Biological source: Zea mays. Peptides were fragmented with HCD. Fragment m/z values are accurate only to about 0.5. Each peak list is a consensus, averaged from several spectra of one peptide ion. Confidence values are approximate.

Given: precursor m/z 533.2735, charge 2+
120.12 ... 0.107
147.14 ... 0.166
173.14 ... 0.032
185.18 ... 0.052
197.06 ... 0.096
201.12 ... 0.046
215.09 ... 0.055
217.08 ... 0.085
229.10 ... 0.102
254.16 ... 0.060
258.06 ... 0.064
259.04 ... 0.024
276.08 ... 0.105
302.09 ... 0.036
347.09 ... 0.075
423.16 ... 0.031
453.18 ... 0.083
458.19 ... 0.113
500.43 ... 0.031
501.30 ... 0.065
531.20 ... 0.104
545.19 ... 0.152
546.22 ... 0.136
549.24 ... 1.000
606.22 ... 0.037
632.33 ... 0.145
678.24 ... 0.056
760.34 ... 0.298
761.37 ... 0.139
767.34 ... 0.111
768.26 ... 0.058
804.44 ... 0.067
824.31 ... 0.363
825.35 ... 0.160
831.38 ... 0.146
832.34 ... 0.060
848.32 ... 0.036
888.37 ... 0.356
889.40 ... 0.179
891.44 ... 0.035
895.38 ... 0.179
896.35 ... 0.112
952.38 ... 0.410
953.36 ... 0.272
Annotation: 147.14 [y1] | 549.24 [y5] | 767.34 [y7] | 824.31 [y8] | 895.38 [y9] | 952.38 [y10] | 276.08 [y2-H2O] | 531.20 [y5-H2O] | 678.24 [y6-H2O] | 891.44 [a10] | 120.12 [imm. F] | 768.26 [y7 13C] | 825.35 [y8 13C] | 896.35 [y9 13C] | 953.36 [y10 13C]
Possible identities:
#1 LGAGAM[Oxidation]PASFK: 0.99
Modifications: oxidation on M6 | Molecular formula: C47H76N12O14S | Bonds covered: 6 of 10 | Residues whose order the peaks leave open: A5-M6, P7-F10